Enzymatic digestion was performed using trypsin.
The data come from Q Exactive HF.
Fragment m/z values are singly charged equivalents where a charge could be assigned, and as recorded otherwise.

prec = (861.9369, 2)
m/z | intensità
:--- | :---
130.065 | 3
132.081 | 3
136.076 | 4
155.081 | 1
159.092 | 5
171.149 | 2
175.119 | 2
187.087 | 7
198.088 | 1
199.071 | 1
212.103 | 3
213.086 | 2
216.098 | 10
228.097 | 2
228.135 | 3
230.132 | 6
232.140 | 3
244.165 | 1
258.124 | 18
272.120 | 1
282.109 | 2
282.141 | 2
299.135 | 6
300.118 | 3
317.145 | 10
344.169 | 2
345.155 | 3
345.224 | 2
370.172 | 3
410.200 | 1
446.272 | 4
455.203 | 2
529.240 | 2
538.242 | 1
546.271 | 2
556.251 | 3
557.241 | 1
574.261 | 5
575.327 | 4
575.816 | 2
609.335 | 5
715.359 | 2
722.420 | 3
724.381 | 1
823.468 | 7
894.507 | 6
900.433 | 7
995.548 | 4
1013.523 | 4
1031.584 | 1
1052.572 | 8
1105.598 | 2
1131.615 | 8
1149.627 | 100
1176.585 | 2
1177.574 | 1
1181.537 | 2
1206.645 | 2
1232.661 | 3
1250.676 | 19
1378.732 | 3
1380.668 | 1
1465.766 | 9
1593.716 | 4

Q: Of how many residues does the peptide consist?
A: Number of residues: 16.

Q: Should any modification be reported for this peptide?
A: Negative.

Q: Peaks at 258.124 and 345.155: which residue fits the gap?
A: They sit 87.031 apart, and that matches serine (S) (residue mass 87.032).

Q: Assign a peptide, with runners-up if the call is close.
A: AWSQTPGTATLYTLGR
Certainty: probable, 90%
Other possibilities: none found

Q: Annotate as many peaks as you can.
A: {"immonium Y": 136.076, "int PG": 155.081, "immonium W": 159.092, "y(1)": 175.119, "int SQ-H2O": 198.088, "int SQ": 216.098, "a(2)": 230.132, "y(2)": 232.140, "b(2)": 258.124, "int SQT-H2O": 299.135, "int SQT": 317.145, "b(3)": 345.155, "y(3)": 345.224, "y(4)": 446.272, "b(4)-H2O": 455.203, "a(5)": 546.271, "b(5)-H2O": 556.251, "b(5)-NH3": 557.241, "b(5)": 574.261, "y(5)": 609.335, "y(6)": 722.420, "y(14)-H2O^2": 724.381, "y(7)": 823.468, "y(8)": 894.507, "y(9)": 995.548, "y(10)": 1052.572, "y(11)-H2O": 1131.615, "y(11)": 1149.627, "y(12)-H2O": 1232.661, "y(12)": 1250.676, "y(13)": 1378.732, "y(14)": 1465.766}

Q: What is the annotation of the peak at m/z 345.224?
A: Assignment for m/z 345.224: y(3), i.e. the last 3 residues (LGR), charge 1+.

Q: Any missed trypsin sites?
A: None.

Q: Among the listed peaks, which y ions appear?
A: y1, y2, y3, y4, y5, y6, y7, y8, y9, y10, y11, y12, y13 and y14.

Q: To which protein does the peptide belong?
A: NmrA-like domain-containing protein (VDGE_02595, A0A444RST5), residues 262 to 277; the same sequence is also encoded elsewhere (other genes: 1).